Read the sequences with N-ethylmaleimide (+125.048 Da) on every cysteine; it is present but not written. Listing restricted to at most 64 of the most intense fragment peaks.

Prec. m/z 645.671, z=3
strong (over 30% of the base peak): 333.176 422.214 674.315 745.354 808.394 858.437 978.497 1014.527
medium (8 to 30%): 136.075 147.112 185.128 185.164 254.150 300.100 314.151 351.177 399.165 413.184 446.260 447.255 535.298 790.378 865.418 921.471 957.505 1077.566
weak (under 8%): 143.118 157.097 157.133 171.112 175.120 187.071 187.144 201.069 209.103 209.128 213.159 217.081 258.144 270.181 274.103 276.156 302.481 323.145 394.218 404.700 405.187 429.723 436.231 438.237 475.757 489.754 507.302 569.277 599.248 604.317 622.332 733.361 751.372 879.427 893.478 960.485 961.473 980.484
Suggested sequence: VNHALSEGLGVIACIGEK
ID confidence: 0.99
Other candidates: none
Modified residues: only the fixed ones
Elemental formula: C84H139N23O27S
Calculated monoisotopic mass: 1933.9931 Da
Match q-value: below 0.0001
Measured neutral mass: 1933.991 Da
Order taken from the database: V1-H3
Peak annotations:
745.354 y_6
858.437 y_7
978.497 b_10
808.394 b_8
674.315 y_5
333.176 y_3
1014.527 y_9
422.214 b_4
535.298 b_5
446.260 y_4
351.177 b_3
147.112 y_1
413.184 IAC internal
1077.566 b_11
921.471 b_9
300.100 AC internal
957.505 y_8
185.128 AL internal
185.164 VI-28 internal
790.378 b_8-18
751.372 b_7
622.332 b_6
143.118 GL-28 internal
157.133 AL-28 internal
604.317 b_6-18
258.144 y_2-18
961.473 b_10-17
274.103 SEG internal
733.361 b_7-18
429.723 y_7^2
893.478 a_9
489.754 b_10^2
960.485 b_10-18
276.156 y_2
157.097 GV internal
270.181 LGV internal
507.302 a_5
171.112 GL internal
323.145 NHA internal
217.081 SE internal
209.103 HA internal
187.071 EG internal
405.187 b_4-17
404.700 b_8^2
394.218 a_4
436.231 NHAL internal
213.159 VI internal

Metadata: Derived from Rattus norvegicus. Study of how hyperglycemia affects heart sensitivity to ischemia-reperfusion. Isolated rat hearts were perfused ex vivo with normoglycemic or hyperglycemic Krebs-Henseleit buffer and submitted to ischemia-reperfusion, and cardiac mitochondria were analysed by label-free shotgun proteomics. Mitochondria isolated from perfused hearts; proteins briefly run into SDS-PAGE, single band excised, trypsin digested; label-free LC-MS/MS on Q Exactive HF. Recorded for this sample: material: cardiac mitochondria; treatment: ex vivo ischemia-reperfusion; medium: hyperglycemic Krebs-Henseleit buffer. Proteolysis: trypsin. Acquisition instrument: Q Exactive HF.